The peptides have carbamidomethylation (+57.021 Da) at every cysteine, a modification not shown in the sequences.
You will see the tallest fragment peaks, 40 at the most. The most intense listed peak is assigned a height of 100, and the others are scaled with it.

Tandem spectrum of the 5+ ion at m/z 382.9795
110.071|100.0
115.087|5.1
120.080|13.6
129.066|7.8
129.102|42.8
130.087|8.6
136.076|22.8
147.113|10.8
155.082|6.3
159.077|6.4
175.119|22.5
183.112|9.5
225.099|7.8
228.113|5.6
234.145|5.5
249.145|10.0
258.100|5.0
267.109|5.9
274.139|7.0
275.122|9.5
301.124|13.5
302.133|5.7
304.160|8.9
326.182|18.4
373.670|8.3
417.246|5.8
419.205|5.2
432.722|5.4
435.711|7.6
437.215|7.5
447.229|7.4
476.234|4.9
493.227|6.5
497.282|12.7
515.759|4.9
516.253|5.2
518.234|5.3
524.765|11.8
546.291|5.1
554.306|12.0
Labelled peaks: Imm-H = 110.071, y1+ = 175.119, b2+ = 275.122, y2+ = 304.160, y3+ = 417.246, y4+ = 546.291
Ranking:
- HHEDEIDHHSKEIER (fairly confident)
Modifications: none; Formula: C79H119N27O29; Calculated monoisotopic mass: 1909.8667 Da; Matched intensity: 32%; From protein: ATPase inhibitor, mitochondrial (Atp5if1, O35143); Taxon: Mus musculus; Measured neutral mass: 1909.861 Da; Order not shown by the fragments: E3-K11

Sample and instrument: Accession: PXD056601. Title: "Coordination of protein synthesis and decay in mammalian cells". The sample was taken from Mus musculus. Enzymatic digestion was performed using trypsin. Run on Orbitrap Exploris 480, fragmented with HCD.